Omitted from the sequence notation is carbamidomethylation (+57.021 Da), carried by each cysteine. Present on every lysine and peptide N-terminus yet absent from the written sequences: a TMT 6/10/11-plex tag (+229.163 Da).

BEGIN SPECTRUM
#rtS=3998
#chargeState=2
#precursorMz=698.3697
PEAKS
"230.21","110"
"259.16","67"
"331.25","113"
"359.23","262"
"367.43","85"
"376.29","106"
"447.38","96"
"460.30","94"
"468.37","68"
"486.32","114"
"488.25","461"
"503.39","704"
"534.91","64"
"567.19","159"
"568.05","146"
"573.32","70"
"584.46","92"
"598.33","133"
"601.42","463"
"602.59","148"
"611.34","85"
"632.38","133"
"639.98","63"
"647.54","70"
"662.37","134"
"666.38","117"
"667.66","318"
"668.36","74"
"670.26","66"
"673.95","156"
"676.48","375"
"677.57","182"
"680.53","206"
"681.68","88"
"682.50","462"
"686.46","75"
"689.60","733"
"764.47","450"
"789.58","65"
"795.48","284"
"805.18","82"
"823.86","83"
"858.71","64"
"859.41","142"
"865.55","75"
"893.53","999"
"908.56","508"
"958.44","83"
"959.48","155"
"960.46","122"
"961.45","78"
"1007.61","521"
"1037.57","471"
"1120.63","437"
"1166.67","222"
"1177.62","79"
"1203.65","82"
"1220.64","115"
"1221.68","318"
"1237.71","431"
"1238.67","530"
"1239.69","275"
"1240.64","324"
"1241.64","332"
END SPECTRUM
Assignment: EELYQ[Deamidated]NLTR, 0.99
Molecular formula: C58[13C]4H99N14[15N]O21; Precursor mass error: +0.3 ppm; Intensity explained: 53%; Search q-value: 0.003; Protein match: Spectrin alpha chain, non-erythrocytic 1 (SPTAN1, Q13813); Position in protein: 2427-2435
Ion assignments: 893.53: b5, 689.60: precursor-H2O++, 503.39: y4, 1007.61: b6, 908.56: y7, 1037.57: y8, 601.42: b3, 488.25: b2, 764.47: b4, 1120.63: b7, 1221.68: b8, 795.48: y6, 359.23: b1, 602.59: b3 isotope, 632.38: y5, 486.32: y4-NH3, 331.25: a1, 460.30: a2, 1203.65: b8-H2O, 865.55: a5, 573.32: a3, 259.16: y2-NH3

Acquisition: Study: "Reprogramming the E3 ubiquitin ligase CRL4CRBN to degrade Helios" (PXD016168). The analysed material came from Homo sapiens. Recorded for this sample: run type: fraction series; strain: Jurkat; material: cells; health: T-cell acute lymphoblastic leukemia cell line; time: 4 hours; tmt channels: vehicle (DMSO) x3, ALV1 1 µM, ALV2 1 µM; fraction: 23. Digestion enzyme: trypsin. The instrument was Orbitrap Fusion Lumos, and the fragmentation method was CID. Fragment tolerance: 0.5 m/z.